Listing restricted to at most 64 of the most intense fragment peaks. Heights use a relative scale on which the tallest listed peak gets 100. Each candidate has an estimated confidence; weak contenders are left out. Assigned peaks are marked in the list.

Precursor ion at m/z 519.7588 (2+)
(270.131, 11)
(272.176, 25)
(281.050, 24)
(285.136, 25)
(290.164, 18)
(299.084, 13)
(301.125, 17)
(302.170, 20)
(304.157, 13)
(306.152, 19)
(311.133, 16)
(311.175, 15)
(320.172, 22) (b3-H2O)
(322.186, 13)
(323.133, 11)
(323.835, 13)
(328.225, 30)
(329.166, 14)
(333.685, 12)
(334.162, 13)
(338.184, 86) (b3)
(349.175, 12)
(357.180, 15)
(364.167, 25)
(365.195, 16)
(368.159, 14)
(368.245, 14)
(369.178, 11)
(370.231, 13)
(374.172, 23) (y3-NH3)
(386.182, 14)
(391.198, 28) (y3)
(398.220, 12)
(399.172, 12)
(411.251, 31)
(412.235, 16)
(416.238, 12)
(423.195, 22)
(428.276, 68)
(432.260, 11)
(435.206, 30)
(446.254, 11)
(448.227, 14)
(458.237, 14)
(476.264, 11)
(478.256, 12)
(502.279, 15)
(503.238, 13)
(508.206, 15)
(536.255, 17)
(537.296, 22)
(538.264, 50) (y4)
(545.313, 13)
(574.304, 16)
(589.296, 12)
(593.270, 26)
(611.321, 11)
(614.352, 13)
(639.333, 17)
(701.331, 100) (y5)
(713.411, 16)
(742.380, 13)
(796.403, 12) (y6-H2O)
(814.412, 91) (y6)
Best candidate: SHLYFSER
Probability: 99%
Lower-ranked matches: none
Elemental formula: C47H67N13O14 | Mass error: +9.6 ppm | Share of listed intensity explained: 30% | Bonds covered: 4 of 7 | Protein: Peroxidase (LOC123431316, A0A8I7B8P2) | Position in protein: 93-100 | Protein's organism: Hordeum vulgare | Neutral mass: 1037.503 Da | Order not fixed by the main ion series: S1-H2, S6-R8

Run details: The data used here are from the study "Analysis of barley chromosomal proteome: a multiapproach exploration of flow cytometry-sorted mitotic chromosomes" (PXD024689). The sample derives from Hordeum vulgare. Protein cleavage by trypsin. These spectra were measured on maXis.